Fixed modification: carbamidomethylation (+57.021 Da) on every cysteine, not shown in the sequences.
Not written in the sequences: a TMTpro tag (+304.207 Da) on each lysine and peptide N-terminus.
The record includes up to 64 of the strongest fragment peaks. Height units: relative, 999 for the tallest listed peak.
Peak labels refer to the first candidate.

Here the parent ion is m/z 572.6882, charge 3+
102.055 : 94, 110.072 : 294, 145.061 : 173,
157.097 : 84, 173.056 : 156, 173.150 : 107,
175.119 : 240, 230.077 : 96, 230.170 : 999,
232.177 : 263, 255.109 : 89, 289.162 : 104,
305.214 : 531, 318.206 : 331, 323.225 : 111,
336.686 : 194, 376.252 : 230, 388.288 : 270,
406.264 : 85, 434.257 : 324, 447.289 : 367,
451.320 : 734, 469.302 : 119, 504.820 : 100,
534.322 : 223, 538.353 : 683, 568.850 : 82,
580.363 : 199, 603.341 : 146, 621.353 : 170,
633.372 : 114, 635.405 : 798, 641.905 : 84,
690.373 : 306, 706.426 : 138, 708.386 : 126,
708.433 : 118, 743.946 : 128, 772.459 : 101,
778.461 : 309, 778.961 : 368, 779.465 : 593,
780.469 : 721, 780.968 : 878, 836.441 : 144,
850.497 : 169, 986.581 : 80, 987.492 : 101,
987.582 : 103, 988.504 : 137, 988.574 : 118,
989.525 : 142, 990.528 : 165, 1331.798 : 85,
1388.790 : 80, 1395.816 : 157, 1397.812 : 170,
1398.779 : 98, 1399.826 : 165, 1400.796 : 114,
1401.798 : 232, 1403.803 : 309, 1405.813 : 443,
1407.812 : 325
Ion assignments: 102.06 imm E, 305.21 cleaved tag, 406.26 a1, 434.26 b1, 451.32 y1, 469.30 b3++, 504.82 b4++, 568.85 b5++, 580.36 y2, 633.37 b6++, 641.91 y6++, 779.47 y4, 850.50 y5
Matches:
- EKAAQEK	firm, 99%
Mods: only the fixed ones
Precursor mass error: +1.7 ppm
Intensity explained: 21%
Cleavages seen: 6 of 6
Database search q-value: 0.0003
Precursor neutral mass: 1715.043 Da
Residues the ladder does not order: none

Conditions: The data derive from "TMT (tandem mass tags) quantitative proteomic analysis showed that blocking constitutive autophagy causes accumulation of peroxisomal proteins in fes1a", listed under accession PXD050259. The sample was taken from Arabidopsis thaliana. The protease used was trypsin. Fragment spectra were generated by HCD and measured on Q Exactive HF.